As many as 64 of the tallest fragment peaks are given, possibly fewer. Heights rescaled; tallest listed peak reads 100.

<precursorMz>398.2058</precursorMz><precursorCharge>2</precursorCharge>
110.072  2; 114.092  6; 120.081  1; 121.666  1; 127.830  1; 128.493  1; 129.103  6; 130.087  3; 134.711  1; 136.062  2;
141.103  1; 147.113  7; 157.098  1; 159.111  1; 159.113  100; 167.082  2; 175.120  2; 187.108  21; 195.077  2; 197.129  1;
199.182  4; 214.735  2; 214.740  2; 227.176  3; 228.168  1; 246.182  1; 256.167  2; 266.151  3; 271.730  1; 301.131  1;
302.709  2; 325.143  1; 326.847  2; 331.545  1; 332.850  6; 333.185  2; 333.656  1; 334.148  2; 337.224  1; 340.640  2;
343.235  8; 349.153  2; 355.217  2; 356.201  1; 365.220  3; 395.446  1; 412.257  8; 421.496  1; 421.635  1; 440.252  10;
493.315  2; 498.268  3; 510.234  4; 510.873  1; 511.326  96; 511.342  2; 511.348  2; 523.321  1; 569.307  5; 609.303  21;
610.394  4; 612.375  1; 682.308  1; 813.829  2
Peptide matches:
1. SVVS(ph)PVK | 99%
PTMs: phosphorylation on S4; Formula: C32H59N8O13P; Theoretical neutral mass: 794.3939 Da; Bonds covered: 5 of 6; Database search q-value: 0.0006; Order taken from the database: S1-V2
Annotated peaks: 147.113 -> y1, 246.182 -> y2, 343.235 -> y3, 510.234 -> y4, 609.303 -> y5, 187.108 -> b2, 129.103 -> y1-H2O, 130.087 -> y1-NH3, 412.257 -> y4-H3PO4, 511.326 -> y5-H3PO4, 256.167 -> y5-H3PO4++, 610.394 -> y6-H3PO4, 159.113 -> a2, 197.129 -> internal-PV

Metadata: organism=Homo sapiens. Conditions of this sample: material: brain tissue, perirhinal cortex; clinical group: Alzheimer's disease (Braak stage III-IV); extract: Fe(III)-IMAC phosphopeptide enrichment. Proteolysis: trypsin. Instrument = Q Exactive HF; fragmentation = HCD.